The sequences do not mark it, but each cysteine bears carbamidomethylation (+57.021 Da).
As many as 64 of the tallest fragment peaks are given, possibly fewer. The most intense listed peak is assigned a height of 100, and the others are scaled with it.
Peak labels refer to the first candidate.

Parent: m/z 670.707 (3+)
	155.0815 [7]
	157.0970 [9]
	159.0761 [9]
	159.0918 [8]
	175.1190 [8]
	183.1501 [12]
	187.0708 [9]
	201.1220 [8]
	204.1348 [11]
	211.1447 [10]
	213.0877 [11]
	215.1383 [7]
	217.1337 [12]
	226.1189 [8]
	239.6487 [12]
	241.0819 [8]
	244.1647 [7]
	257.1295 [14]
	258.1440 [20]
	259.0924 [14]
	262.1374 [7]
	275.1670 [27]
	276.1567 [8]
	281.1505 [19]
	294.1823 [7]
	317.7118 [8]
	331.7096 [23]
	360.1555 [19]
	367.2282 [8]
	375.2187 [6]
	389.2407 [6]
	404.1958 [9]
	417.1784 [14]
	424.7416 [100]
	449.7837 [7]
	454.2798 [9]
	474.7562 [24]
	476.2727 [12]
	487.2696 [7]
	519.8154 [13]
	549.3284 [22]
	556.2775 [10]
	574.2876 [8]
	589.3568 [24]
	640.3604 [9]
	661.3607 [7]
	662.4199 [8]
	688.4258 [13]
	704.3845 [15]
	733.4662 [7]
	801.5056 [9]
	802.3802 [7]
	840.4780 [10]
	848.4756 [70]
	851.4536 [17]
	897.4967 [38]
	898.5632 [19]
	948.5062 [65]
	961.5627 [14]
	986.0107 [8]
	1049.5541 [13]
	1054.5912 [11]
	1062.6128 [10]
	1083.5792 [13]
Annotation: 159.0761 is int(AD-CO), 187.0708 is int(AD), 215.1383 is int(LT), 239.6487 is b4^2, 262.1374 is y2, 275.1670 is b5^2, 331.7096 is b6^2, 360.1555 is int(PFD), 367.2282 is b7^2, 389.2407 is b3-H2O, 424.7416 is b8^2, 474.7562 is y8^2, 476.2727 is y4, 549.3284 is b5, 574.2876 is int(PFDLT), 589.3568 is y5, 704.3845 is y6, 848.4756 is b8, 851.4536 is y7, 948.5062 is y8, 961.5627 is b9, 1049.5541 is y9, 1062.6128 is b10
Ranking:
- RLHAALADLTPFDLTLDK (confidence 0.99)
Share of listed intensity explained: 54%

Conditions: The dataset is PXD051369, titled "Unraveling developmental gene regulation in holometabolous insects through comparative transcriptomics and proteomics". The origin of the sample is Bombyx mori. The digest was prepared with trypsin. Spectra were recorded on Orbitrap Exploris 480 using HCD fragmentation.